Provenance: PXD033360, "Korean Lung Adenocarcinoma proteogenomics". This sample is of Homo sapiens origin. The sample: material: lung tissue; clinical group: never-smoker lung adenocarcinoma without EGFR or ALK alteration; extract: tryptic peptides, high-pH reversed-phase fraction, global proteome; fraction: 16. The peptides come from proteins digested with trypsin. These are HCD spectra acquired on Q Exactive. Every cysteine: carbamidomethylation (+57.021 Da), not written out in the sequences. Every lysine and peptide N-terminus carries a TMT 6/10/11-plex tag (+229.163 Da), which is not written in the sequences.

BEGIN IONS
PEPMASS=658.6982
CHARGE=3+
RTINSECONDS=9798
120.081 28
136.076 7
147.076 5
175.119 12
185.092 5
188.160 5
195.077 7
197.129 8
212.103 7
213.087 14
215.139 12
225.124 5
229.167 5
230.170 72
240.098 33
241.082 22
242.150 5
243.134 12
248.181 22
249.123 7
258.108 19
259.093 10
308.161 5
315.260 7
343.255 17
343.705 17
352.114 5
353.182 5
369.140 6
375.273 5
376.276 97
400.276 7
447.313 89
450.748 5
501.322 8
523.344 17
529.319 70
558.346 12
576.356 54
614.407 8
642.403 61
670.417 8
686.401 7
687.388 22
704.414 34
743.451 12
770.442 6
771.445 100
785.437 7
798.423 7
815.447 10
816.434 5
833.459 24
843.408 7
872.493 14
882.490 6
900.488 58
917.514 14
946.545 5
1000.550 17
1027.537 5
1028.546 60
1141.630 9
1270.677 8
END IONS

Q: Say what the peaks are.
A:
  376.276 y1+ +K
  447.313 y2+ +A
  576.356 y3+ +E
  704.414 y4+ +Q
  833.459 y5+ +E
  946.545 y6+ +L
  343.255 b1+ +I
  400.276 b2+ +G
  529.319 b3+ +Q[Deamidated]
  642.403 b4+ +L
  771.445 b5+ +E
  900.488 b6+ +E
  1028.546 b7+ +Q
  1141.630 b8+ +L
  1270.677 b9+ +E
  558.346 y3-H2O+
  686.401 y4-H2O+
  687.388 y4-NH3+
  343.705 y4-H2O++
  815.447 y5-H2O+
  315.260 a1+
  501.322 a3+
  614.407 a4+
  743.451 a5+
  872.493 a6+
  1000.550 a7+
  215.139 int Q[Deamidated]L-CO
  240.098 int EQ-H2O
  241.082 int EE-H2O
  242.150 int QL
  243.134 int Q[Deamidated]L
  258.108 int EQ
  259.093 int EE
  230.170 tag ion

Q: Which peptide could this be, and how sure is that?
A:
- IGQ[Deamidated]LEEQLEQEAK - very strong

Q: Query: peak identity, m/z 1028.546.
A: That peak, m/z 1028.546, is b7+: the first 7 residues (IGQLEEQ), charge 1+.